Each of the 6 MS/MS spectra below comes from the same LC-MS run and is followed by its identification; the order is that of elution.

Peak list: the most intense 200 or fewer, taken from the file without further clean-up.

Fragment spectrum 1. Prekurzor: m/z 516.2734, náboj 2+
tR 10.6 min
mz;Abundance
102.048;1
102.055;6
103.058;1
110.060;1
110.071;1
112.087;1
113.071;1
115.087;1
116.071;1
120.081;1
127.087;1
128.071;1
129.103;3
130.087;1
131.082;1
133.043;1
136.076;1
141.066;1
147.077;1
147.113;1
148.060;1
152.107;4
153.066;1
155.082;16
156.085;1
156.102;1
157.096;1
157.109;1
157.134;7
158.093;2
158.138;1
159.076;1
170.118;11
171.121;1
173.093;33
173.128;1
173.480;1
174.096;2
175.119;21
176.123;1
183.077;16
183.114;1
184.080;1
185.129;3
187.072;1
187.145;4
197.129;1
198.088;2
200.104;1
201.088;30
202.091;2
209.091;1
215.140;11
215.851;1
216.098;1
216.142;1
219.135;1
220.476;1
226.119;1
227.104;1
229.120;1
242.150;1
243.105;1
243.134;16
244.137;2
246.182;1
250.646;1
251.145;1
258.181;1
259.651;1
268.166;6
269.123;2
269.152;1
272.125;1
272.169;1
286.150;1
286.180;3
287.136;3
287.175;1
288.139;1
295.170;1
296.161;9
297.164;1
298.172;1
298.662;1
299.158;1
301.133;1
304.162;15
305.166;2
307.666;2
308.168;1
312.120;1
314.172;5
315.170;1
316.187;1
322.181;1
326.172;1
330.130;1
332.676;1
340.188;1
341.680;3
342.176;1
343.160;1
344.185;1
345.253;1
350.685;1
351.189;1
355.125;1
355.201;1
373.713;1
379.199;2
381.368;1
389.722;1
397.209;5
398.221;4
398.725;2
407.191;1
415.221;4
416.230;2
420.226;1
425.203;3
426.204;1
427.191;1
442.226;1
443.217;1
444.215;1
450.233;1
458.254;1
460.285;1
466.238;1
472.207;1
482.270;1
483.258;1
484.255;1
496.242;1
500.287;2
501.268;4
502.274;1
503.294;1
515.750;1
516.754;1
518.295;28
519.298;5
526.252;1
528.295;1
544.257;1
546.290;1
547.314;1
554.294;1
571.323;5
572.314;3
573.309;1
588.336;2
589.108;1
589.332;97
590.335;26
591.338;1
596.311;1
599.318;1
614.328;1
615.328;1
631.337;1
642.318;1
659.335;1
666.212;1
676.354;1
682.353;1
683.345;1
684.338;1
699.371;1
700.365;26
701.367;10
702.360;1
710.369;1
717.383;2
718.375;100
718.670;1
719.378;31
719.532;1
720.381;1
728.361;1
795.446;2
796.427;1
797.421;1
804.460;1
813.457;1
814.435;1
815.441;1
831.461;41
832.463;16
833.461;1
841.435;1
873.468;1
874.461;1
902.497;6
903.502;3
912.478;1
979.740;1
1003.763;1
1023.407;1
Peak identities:
* 175.119 = y1
* 304.162 = y2
* 518.295 = y3
* 589.332 = y4
* 295.170 = y4^2
* 718.375 = y5
* 831.461 = y6
* 416.230 = y6^2
* 902.497 = y7
* 201.088 = b2
* 314.172 = b3
* 443.217 = b4
* 157.109 = y1-18
* 158.093 = y1-17
* 286.150 = y2-18
* 287.136 = y2-17
* 500.287 = y3-18
* 501.268 = y3-17
* 571.323 = y4-18
* 700.365 = y5-18
* 350.685 = y5-18^2
* 814.435 = y6-17
* 183.077 = b2-18
* 296.161 = b3-18
* 425.203 = b4-18
* 496.242 = b5-18
* 710.369 = b6-18
* 102.055 = a1
* 173.093 = a2
* 286.180 = a3
* 415.221 = a4
* 157.134 = int(AL-28)
* 185.129 = int(AL)
* 215.140 = int(LE-28)
* 243.134 = int(LE)
* 316.187 = int(K(+86.04)E-28)
* 326.172 = int(K(+86.04)E-18)
* 344.185 = int(K(+86.04)E)
* 112.087 = imm. R-17
* 103.058 = a1+i
* 158.138 = int(AL-28)+i
* 174.096 = a2+i
* 176.123 = y1+i
* 184.080 = b2-18+i
* 202.091 = b2+i
* 216.142 = int(LE-28)+i
* 244.137 = int(LE)+i
* 288.139 = y2-17+i
* 297.164 = b3-18+i
* 305.166 = y2+i
* 351.189 = y5-18^2+i
* 426.204 = b4-18+i
* 502.274 = y3-17+i
* 519.298 = y3+i
* 590.335 = y4+i
* 591.338 = y4+2i
* 701.367 = y5-18+i
* 719.378 = y5+i
* 720.381 = y5+2i
* 815.441 = y6-17+i
* 832.463 = y6+i
* 833.461 = y6+2i
* 903.502 = y7+i
Suggested sequence: EALEAK(+86.04)ER
Certainty: fairly confident
Chemical formula: C43H74N12O17 | Calculated mass: 1030.5295 Da

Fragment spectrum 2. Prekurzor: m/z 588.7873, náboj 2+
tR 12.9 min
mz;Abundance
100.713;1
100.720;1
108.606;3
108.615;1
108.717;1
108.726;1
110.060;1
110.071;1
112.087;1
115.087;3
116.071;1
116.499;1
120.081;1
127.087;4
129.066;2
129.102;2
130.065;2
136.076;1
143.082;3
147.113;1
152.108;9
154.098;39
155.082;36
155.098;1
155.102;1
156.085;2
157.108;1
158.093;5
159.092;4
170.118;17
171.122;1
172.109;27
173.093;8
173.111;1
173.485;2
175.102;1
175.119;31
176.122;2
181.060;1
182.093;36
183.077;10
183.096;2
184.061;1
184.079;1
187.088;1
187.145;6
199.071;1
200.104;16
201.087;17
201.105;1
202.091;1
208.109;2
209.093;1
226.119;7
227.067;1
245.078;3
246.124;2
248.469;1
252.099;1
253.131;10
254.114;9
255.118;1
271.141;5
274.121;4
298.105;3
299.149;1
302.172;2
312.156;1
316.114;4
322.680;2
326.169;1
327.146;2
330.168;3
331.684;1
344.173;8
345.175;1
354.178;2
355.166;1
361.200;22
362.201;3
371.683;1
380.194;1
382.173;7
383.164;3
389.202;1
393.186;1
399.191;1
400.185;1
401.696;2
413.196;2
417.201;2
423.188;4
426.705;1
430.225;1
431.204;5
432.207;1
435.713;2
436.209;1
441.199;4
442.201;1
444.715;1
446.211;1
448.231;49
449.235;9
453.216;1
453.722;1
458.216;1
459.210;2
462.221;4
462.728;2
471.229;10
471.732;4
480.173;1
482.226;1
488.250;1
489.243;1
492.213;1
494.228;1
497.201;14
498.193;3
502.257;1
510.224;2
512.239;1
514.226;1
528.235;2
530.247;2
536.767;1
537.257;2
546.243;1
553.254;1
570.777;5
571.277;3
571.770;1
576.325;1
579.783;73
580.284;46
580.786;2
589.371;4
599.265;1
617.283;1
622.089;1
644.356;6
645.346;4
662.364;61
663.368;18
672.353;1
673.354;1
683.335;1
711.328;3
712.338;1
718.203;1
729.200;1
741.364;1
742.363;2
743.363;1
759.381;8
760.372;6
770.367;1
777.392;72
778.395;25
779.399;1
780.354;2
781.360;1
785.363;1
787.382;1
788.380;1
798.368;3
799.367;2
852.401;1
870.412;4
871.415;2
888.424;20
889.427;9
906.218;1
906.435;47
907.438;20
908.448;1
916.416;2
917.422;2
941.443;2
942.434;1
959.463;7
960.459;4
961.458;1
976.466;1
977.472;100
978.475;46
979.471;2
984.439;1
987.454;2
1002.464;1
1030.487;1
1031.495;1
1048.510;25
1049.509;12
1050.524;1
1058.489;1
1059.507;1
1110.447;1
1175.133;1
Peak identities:
* 175.119 = y1
* 361.200 = y2
* 448.231 = y3
* 662.364 = y4
* 331.684 = y4^2
* 777.392 = y5
* 389.202 = y5^2
* 906.435 = y6
* 977.472 = y7
* 489.243 = y7^2
* 1048.510 = y8
* 200.104 = b2
* 271.141 = b3
* 400.185 = b4
* 1002.464 = b8
* 157.108 = y1-18
* 158.093 = y1-17
* 344.173 = y2-17
* 430.225 = y3-18
* 431.204 = y3-17
* 644.356 = y4-18
* 322.680 = y4-18^2
* 759.381 = y5-18
* 760.372 = y5-17
* 380.194 = y5-18^2
* 888.424 = y6-18
* 444.715 = y6-18^2
* 959.463 = y7-18
* 182.093 = b2-18
* 183.077 = b2-17
* 253.131 = b3-18
* 254.114 = b3-17
* 382.173 = b4-18
* 497.201 = b5-18
* 711.328 = b6-18
* 798.368 = b7-18
* 984.439 = b8-18
* 172.109 = a2
* 579.783 = p-18^2
* 115.087 = int(AA-28)
* 143.082 = int(AA)
* 173.093 = int(AE-28)
* 201.087 = int(AE)
* 227.067 = int(ED-18)
* 245.078 = int(ED)
* 246.124 = int(SW-28)
* 274.121 = int(SW)
* 298.105 = int(AED-18)
* 302.172 = int(K(+86.04)S)
* 316.114 = int(AED)
* 330.168 = int(DK(+86.04))
* 399.191 = int(DK(+86.04)S-18)
* 417.201 = int(DK(+86.04)S)
* 441.199 = int(EDK(+86.04)-18)
* 459.210 = int(EDK(+86.04))
* 488.250 = int(K(+86.04)SW)
* 530.247 = int(AEDK(+86.04))
* 546.243 = int(EDK(+86.04)S)
* 112.087 = imm. R-17
* 159.092 = imm. W
* 173.111 = a2+i
* 176.122 = y1+i
* 183.096 = b2-18+i
* 184.079 = b2-17+i
* 201.105 = b2+i
* 202.091 = int(AE)+i
* 255.118 = b3-17+i
* 345.175 = y2-17+i
* 362.201 = y2+i
* 432.207 = y3-17+i
* 442.201 = int(EDK(+86.04)-18)+i
* 449.235 = y3+i
* 580.284 = p-18^2+i
* 580.786 = p-18^2+2i
* 663.368 = y4+i
* 712.338 = b6-18+i
* 778.395 = y5+i
* 779.399 = y5+2i
* 799.367 = b7-18+i
* 889.427 = y6-18+i
* 907.438 = y6+i
* 908.448 = y6+2i
* 960.459 = y7-18+i
* 961.458 = y7-18+2i
* 978.475 = y7+i
* 979.471 = y7+2i
* 1049.509 = y8+i
Suggested sequence: QAAEDK(+86.04)SWR
Certainty: fairly confident
Chemical formula: C50H77N15O18 | Calculated mass: 1175.5571 Da

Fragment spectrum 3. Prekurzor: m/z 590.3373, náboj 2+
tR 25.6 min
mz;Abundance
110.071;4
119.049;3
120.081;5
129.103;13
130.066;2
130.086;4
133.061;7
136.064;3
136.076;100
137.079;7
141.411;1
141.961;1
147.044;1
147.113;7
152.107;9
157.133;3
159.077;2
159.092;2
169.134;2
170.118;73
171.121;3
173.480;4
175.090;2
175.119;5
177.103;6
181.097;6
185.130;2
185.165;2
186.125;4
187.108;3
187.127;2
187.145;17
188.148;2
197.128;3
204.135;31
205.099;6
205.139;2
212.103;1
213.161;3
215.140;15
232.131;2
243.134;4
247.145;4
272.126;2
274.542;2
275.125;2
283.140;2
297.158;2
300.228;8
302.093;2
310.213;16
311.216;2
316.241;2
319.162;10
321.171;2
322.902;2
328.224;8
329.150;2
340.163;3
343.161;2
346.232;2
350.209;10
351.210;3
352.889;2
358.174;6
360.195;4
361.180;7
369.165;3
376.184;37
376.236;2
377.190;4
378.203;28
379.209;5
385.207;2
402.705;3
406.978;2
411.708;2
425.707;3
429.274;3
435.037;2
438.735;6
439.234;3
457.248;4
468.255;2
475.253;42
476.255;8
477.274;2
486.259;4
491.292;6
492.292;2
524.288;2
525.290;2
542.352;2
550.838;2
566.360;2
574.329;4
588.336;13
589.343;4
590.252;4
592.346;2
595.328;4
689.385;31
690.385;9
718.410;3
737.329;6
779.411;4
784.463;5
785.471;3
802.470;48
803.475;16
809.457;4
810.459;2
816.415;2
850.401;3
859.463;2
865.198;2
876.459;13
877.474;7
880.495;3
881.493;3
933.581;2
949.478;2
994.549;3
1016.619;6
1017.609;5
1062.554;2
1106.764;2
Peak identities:
* 147.113 = y1
* 204.135 = y2
* 319.162 = y3
* 376.184 = y4
* 475.253 = y5
* 588.336 = y6
* 689.385 = y7
* 802.470 = y8
* 378.203 = b2
* 491.292 = b3
* 129.103 = y1-18
* 130.086 = y1-17
* 186.125 = y2-18
* 187.108 = y2-17
* 358.174 = y4-18
* 784.463 = y8-18
* 360.195 = b2-18
* 361.180 = b2-17
* 574.329 = b4-18
* 350.209 = a2
* 185.165 = int(IV-28)
* 187.145 = int(LT-28)
* 197.128 = int(LT-18)
* 213.161 = int(IV)
* 215.140 = int(LT)
* 272.126 = int(VGD)
* 300.228 = int(K(+86.04)L-28)
* 328.224 = int(K(+86.04)L)
* 385.207 = int(IVGD)
* 429.274 = int(K(+86.04)LT)
* 136.076 = imm. Y
* 137.079 = imm. Y+i
* 188.148 = int(LT-28)+i
* 205.139 = y2+i
* 351.210 = a2+i
* 377.190 = y4+i
* 379.209 = b2+i
* 476.255 = y5+i
* 492.292 = b3+i
* 589.343 = y6+i
* 690.385 = y7+i
* 785.471 = y8-18+i
* 803.475 = y8+i
Suggested sequence: YK(+86.04)LTIVGDGK
Certainty: fairly confident
Chemical formula: C54H90N12O17 | Calculated mass: 1178.6547 Da

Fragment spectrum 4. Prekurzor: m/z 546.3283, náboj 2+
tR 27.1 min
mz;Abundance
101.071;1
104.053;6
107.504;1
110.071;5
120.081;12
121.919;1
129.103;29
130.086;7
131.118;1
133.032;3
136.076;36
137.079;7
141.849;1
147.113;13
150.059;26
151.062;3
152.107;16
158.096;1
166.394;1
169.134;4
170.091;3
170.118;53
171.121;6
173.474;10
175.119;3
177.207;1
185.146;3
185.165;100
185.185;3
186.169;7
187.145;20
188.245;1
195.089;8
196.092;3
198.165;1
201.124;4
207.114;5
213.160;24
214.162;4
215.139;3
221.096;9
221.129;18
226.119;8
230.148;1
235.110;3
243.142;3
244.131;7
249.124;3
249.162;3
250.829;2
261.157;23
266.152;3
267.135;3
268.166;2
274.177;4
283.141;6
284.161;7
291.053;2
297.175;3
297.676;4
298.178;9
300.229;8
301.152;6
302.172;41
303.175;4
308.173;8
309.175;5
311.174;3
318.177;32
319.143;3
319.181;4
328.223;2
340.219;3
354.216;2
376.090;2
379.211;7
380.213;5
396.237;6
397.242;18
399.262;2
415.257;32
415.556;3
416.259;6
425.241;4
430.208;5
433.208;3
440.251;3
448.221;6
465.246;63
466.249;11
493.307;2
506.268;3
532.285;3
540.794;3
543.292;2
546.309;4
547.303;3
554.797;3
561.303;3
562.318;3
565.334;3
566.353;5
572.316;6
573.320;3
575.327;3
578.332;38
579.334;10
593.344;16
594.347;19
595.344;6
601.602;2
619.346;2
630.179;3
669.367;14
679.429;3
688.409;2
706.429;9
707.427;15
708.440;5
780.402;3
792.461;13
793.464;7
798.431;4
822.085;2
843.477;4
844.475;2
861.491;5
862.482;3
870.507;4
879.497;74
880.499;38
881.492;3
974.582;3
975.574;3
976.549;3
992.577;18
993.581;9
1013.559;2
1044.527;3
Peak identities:
* 147.113 = y1
* 261.157 = y2
* 318.177 = y3
* 465.246 = y4
* 578.332 = y5
* 792.461 = y6
* 879.497 = y7
* 440.251 = y7^2
* 992.577 = y8
* 213.160 = b2
* 129.103 = y1-18
* 130.086 = y1-17
* 244.131 = y2-17
* 301.152 = y3-17
* 448.221 = y4-17
* 561.303 = y5-17
* 861.491 = y7-18
* 185.165 = a2
* 201.124 = int(LS)
* 274.177 = int(SK(+86.04)-28)
* 284.161 = int(SK(+86.04)-18)
* 300.229 = int(K(+86.04)I-28)
* 302.172 = int(SK(+86.04))
* 319.143 = int(FGN)
* 328.223 = int(K(+86.04)I)
* 397.242 = int(LSK(+86.04)-18)
* 415.257 = int(LSK(+86.04))
* 120.081 = imm. F
* 186.169 = a2+i
* 214.162 = b2+i
* 303.175 = int(SK(+86.04))+i
* 319.181 = y3+i
* 416.259 = int(LSK(+86.04))+i
* 466.249 = y4+i
* 579.334 = y5+i
* 793.464 = y6+i
* 880.499 = y7+i
* 993.581 = y8+i
Suggested sequence: VLSK(+86.04)IFGNK
Certainty: fairly confident
Chemical formula: C51H86N12O14 | Calculated mass: 1090.6386 Da

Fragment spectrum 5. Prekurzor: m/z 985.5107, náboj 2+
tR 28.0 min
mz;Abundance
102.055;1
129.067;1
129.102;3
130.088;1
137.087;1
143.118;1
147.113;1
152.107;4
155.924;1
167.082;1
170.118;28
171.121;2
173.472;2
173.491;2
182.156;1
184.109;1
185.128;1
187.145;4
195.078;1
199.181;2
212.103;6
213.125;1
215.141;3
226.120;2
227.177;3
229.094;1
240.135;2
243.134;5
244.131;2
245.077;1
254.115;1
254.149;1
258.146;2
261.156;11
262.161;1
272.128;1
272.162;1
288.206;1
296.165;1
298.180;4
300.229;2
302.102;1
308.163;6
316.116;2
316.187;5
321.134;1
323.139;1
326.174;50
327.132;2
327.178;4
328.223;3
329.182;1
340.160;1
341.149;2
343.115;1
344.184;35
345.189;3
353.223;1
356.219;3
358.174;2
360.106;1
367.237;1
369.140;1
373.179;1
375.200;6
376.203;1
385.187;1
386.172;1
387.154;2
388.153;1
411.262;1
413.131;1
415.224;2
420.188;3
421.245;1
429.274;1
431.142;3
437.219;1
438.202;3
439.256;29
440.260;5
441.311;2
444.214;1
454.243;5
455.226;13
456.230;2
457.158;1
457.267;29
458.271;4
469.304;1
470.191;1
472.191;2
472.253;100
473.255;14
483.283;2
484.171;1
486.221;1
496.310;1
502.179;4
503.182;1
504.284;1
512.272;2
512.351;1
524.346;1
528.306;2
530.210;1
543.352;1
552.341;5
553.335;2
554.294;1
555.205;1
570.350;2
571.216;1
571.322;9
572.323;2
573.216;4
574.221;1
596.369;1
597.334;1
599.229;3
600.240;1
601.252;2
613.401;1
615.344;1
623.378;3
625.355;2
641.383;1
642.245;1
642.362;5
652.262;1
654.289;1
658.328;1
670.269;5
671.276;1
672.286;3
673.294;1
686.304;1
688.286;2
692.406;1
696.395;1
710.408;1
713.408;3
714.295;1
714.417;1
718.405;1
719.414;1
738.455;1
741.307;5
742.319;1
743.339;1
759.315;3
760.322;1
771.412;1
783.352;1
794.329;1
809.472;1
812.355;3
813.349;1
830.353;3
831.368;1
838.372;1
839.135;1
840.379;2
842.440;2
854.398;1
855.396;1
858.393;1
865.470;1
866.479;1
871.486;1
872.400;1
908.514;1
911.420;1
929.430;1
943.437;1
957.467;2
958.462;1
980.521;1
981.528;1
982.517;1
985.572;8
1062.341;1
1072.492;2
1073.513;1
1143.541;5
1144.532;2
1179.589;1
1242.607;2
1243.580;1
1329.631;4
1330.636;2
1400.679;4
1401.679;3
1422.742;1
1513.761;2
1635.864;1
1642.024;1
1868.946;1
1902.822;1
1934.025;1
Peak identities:
* 147.113 = y1
* 261.156 = y2
* 375.200 = y3
* 472.253 = y4
* 571.322 = y5
* 642.362 = y6
* 713.408 = y7
* 842.440 = y8
* 957.467 = y9
* 1072.492 = y10
* 1143.541 = y11
* 1242.607 = y12
* 1329.631 = y13
* 1400.679 = y14
* 1513.761 = y15
* 344.184 = b2
* 457.267 = b3
* 570.350 = b4
* 641.383 = b5
* 129.102 = y1-18
* 130.088 = y1-17
* 244.131 = y2-17
* 358.174 = y3-17
* 454.243 = y4-18
* 455.226 = y4-17
* 554.294 = y5-17
* 326.174 = b2-18
* 439.256 = b3-18
* 552.341 = b4-18
* 553.335 = b4-17
* 623.378 = b5-18
* 710.408 = b6-18
* 809.472 = b7-18
* 102.055 = a1
* 316.187 = a2
* 429.274 = a3
* 184.109 = int(PN-28)
* 185.128 = int(IA)
* 199.181 = int(LI-28)
* 212.103 = int(PN)
* 227.177 = int(LI)
* 229.094 = int(NN)
* 240.135 = int(ASV-18)
* 245.077 = int(DE)
* 254.149 = int(IAS-18)
* 258.146 = int(ASV)
* 272.162 = int(IAS)
* 300.229 = int(K(+86.04)L-28)
* 302.102 = int(ADD)
* 316.116 = int(DEA)
* 328.223 = int(K(+86.04)L)
* 329.182 = int(ASVA)
* 360.106 = int(DDE)
* 387.154 = int(DEAA)
* 431.142 = int(ADDE)
* 441.311 = int(K(+86.04)LI)
* 262.161 = y2+i
* 327.178 = b2-18+i
* 345.189 = b2+i
* 376.203 = y3+i
* 440.260 = b3-18+i
* 456.230 = y4-17+i
* 458.271 = b3+i
* 473.255 = y4+i
* 572.323 = y5+i
* 714.417 = y7+i
* 958.462 = y9+i
* 1330.636 = y13+i
* 1401.679 = y14+i
Suggested sequence: EK(+86.04)LIASVADDEAAVPNNK
Certainty: fairly confident
Chemical formula: C84H140N22O32 | Calculated mass: 1969.0004 Da

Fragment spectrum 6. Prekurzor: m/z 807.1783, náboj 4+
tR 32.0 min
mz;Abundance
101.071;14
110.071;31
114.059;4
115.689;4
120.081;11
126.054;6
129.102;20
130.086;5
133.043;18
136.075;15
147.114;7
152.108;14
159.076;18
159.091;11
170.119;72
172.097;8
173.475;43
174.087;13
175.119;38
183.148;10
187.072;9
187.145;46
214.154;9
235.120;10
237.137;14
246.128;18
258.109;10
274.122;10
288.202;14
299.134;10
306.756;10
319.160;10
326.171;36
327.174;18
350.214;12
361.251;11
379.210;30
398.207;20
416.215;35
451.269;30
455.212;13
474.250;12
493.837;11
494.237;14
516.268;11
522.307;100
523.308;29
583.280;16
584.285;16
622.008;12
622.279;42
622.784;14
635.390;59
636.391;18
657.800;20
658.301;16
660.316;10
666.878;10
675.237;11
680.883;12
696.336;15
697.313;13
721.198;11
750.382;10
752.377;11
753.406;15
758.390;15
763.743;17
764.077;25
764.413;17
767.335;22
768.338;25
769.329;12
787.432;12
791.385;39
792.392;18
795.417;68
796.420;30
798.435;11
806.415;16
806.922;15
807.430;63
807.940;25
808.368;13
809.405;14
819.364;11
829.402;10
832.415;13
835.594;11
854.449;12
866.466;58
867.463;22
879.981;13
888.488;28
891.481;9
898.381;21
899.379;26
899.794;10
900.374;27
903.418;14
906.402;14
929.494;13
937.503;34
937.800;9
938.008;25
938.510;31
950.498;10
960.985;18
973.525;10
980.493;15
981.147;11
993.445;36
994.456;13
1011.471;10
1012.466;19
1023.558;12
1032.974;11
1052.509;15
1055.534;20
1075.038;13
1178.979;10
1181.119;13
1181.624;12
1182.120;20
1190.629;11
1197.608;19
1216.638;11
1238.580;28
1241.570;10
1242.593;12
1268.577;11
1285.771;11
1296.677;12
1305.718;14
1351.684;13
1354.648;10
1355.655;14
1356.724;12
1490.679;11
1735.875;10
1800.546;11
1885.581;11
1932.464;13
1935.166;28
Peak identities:
* 175.119 = y1
* 288.202 = y2
* 451.269 = y3
* 522.307 = y4
* 635.390 = y5
* 795.417 = y6
* 398.207 = y6^2
* 866.466 = y7
* 937.503 = y8
* 1052.509 = y9
* 1238.580 = y11
* 1351.684 = y12
* 960.985 = y17^2
* 416.215 = b3
* 1305.718 = b11
* 888.488 = b15^2
* 763.743 = b20^3
* 787.432 = b21^3
* 474.250 = b8-18^2
* 879.981 = b15-17^2
* 929.494 = b16-17^2
* 174.087 = a2
* 258.109 = int(DAA)
* 110.071 = imm. H
* 133.043 = imm. C(cam)
* 136.075 = imm. Y
* 523.308 = y4+i
* 636.391 = y5+i
* 764.077 = b20^3+i
* 764.413 = b20^3+2i
* 796.420 = y6+i
* 867.463 = y7+i
* 938.510 = y8+i
Suggested sequence: NSK(+86.04)PIHTTILNPHVHVIGEDAAC(+57.02)IAYIR
Certainty: fairly confident
Chemical formula: C143H229N41O42S | Calculated mass: 3224.6765 Da

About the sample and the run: In terms of species, the sample is from Mus musculus. The study examines how lactate accumulating during the ischemia stage of ischemic stroke affects brain injury through protein lysine lactylation. Label-free proteome and lactylproteome profiling compared mouse ischemic cortex from sham mice, mice after 6 h ischemia, and mice after 1.5 h ischemia plus 24 h reperfusion, with three replicates per group. The protease here was trypsin. MS2 spectra: HCD, acquired on Q Exactive Plus.